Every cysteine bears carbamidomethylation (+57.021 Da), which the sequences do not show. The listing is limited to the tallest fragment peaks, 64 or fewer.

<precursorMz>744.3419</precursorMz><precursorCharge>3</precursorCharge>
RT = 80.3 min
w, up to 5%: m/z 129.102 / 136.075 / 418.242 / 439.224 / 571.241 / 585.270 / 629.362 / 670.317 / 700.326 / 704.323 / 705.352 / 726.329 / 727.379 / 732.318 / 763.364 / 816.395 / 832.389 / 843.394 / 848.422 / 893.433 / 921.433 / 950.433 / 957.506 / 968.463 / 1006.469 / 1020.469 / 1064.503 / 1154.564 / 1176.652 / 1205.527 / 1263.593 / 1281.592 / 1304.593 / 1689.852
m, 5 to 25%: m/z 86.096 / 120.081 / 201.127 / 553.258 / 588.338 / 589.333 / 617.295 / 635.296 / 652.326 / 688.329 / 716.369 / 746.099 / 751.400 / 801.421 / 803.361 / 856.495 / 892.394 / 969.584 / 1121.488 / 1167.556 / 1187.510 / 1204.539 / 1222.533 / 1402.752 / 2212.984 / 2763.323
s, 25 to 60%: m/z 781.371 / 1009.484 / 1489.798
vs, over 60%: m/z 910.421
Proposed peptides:
* VTDGPFADFNGTVEEVNYEK | 99%
Modifications: none | Formula: C99H143N23O36 | Calculated mass: 2230.0066 Da | Error: -1.2 ppm | Bond coverage: 13 of 19 | Species: Pseudomonas fluorescens | Observed mass: 2230.004 Da | Stretches of unproven order: V1-T2, D3-F6, Y18-K20
Identified fragments: {"120.08": "immonium F", "129.10": "y1-H2O", "136.08": "immonium Y", "201.13": "b2", "439.22": "y3", "553.26": "y4", "617.30": "b6", "635.30": "y5-NH3", "652.33": "y5", "670.32": "b7-H2O", "688.33": "b7", "763.36": "y6-H2O", "781.37": "y6", "803.36": "b8", "892.39": "y7-H2O", "910.42": "y7", "921.43": "y16-NH3^2", "950.43": "b9", "1009.48": "y8", "1121.49": "b11", "1167.56": "y10", "1204.54": "b12-H2O", "1205.53": "b12-NH3", "1222.53": "b12", "1263.59": "y11-H2O", "1281.59": "y11", "1304.59": "b13-NH3"}

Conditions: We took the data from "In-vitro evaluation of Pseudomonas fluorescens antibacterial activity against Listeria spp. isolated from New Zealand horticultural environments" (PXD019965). The sample was sourced from Pseudomonas fluorescens. Conditions of this sample: material: cells; medium: BHI broth; time: 24 h growth; extract: whole-cell lysate, tryptic digest. The digest was prepared with trypsin. MS/MS acquired on TripleTOF 6600.